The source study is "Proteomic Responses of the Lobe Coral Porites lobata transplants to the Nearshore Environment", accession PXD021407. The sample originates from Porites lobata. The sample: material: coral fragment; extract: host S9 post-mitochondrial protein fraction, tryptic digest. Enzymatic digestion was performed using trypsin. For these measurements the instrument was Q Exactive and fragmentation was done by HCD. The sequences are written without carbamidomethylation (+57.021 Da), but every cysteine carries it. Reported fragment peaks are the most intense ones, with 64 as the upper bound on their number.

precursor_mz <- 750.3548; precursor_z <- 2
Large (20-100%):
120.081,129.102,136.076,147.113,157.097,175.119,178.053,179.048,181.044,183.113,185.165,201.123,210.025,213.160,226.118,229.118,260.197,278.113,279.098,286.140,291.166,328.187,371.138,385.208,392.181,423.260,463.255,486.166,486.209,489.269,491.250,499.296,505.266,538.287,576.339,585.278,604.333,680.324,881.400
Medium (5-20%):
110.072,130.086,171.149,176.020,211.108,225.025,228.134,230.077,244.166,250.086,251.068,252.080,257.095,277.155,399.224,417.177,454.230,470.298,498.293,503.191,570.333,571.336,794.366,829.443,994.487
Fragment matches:
- 147.113: y1 +K
- 291.166: y3 +SG
- 454.230: y4 +Y
- 680.324: y6 +PE
- 794.366: y7 +N
- 881.400: y8 +S
- 994.487: y9 +L
- 229.118: b2 +EV
- 392.181: b3 +Y
- 129.102: y1-H2O
- 130.086: y1-NH3
- 211.108: b2-H2O
- 201.123: a2
- 136.076: imm(Y)
Peptide: EVYNLSNPEYSGK (confidence 99%)
Molecular formula: C66H98N16O24; Precursor mass error: +0.7 ppm; Matched intensity: 27%; Cleavages seen: 9 of 12; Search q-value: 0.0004; From protein: GST C-terminal domain-containing protein (PLOB_00005203, A0ABN8QDQ4); Stretches of unproven order: E1-V2, P8-E9, S11-G12